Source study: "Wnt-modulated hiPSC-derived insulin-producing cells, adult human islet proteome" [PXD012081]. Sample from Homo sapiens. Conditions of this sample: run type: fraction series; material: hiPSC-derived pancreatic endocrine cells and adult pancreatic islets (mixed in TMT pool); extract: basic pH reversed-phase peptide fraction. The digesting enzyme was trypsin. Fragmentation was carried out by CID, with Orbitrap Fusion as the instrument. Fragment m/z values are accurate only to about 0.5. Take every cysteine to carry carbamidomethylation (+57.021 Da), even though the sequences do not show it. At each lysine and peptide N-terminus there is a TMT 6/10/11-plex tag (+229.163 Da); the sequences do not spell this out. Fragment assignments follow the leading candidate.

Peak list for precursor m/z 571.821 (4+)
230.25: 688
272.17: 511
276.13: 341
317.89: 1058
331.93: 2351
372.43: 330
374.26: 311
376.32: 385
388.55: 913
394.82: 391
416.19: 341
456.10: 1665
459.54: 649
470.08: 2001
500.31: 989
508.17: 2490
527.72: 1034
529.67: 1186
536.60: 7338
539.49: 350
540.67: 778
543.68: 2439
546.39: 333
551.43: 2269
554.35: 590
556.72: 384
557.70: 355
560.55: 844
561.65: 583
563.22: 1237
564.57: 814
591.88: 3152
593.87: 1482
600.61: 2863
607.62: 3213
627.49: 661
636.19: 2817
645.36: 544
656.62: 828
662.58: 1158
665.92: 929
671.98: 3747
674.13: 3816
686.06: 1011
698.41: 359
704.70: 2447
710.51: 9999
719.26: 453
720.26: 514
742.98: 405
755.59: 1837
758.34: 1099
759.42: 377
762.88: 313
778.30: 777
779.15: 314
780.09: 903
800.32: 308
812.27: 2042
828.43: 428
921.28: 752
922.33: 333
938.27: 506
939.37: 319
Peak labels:
272.17  y2 +PR
508.17  y7++
536.60  y8++ +G
600.61  y9++ +Q
674.13  y10++ +F
755.59  y11++ +Y
812.27  y12++ +L
662.58  b3 +RFE
331.93  b3++
388.55  b4++ +L
470.08  b5++ +Y
543.68  b6++ +F
607.62  b7++ +Q
636.19  b8++ +G
828.43  b12++
671.98  b13+++ +K
645.36  b3-NH3
Candidate: RFELYFQGPSSNKPR
Confidence: high
Close rivals: nothing close
Modified residues: only the fixed ones
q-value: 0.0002
Organism: Homo sapiens